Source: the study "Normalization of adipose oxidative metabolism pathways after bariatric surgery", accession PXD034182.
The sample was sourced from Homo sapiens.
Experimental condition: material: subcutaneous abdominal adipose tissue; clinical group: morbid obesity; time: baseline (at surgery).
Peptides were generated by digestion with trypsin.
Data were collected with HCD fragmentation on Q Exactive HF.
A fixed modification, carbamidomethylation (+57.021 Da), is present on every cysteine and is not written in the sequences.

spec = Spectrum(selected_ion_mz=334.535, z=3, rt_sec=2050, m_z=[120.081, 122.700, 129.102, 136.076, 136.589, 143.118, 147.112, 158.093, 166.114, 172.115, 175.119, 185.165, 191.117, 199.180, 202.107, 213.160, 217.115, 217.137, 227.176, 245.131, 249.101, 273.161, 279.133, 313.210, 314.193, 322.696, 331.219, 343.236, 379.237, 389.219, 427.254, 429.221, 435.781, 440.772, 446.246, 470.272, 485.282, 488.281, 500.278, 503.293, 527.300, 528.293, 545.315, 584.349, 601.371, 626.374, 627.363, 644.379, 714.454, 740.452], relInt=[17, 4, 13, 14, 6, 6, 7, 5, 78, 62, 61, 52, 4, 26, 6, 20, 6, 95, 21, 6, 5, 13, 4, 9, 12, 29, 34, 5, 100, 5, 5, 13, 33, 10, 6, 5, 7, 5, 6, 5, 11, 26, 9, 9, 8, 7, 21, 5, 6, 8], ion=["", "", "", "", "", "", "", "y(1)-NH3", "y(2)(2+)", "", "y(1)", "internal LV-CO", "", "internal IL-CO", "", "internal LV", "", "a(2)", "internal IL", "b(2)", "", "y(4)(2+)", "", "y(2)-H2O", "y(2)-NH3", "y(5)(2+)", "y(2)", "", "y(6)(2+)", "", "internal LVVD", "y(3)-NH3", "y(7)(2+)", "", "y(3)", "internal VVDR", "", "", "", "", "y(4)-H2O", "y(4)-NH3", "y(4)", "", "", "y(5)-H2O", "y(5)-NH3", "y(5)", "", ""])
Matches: {"MILVVDRR": "99%"}
Modifications: none | Monoisotopic mass: 1000.5852 Da | Cleavages seen: 7 of 7 | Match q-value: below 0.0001 | Order taken from the database: none